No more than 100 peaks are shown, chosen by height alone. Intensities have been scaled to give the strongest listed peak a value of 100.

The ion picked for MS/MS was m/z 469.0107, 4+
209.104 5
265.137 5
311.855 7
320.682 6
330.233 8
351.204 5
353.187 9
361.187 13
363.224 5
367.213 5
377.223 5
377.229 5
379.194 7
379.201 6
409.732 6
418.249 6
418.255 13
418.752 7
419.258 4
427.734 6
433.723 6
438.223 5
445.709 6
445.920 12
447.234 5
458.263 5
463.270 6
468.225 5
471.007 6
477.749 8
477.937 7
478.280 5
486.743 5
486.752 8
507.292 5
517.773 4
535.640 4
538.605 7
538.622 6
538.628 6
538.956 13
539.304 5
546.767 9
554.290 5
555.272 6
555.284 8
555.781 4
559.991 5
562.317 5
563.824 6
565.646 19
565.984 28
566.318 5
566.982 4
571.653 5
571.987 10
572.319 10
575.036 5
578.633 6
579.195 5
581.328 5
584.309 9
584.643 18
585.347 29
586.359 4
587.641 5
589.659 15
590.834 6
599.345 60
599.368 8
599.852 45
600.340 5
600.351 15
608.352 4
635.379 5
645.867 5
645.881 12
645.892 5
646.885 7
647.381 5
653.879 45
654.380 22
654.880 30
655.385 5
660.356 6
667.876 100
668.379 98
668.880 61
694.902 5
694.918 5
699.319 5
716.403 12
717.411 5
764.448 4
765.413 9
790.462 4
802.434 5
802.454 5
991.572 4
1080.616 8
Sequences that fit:
* ARPVSRPAPPPAHPPPSAA (0.90)
Error: +1.0 ppm
Backbone bonds with an ion: 7 of 18
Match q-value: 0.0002
Protein match: Coiled-coil-helix-coiled-coil-helix domain containing 10 (Chchd10, Q7TNL9)
Residues: 10-28
Species: Mus musculus
Stretches of unproven order: A1-P7, P15-S17
Fragment ions:
555.284 → y_12 2+
764.448 → b_7
418.249 → b_8 2+
563.824 → b_11 2+
599.345 → b_12 2+
667.876 → b_13 2+
716.403 → b_14 2+
477.937 → b_14 3+
571.653 → b_17 3+
409.732 → b_8-NH3 2+
458.263 → b_9-NH3 2+
590.834 → b_12-NH3 2+
608.352 → int. PVSRPA
555.781 → y_12 2+ isotope
571.987 → b_17 3+ isotope
572.319 → b_17 3+ 2nd isotope
668.379 → b_13 2+ isotope
668.880 → b_13 2+ 2nd isotope

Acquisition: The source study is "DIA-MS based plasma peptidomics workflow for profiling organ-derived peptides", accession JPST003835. Sample organism: Mus musculus. Sample conditions: material: liver; extract: endogenous peptide extract. The peptides under study were measured in the absence of a protease digestion step. MS instrument: timsTOF HT.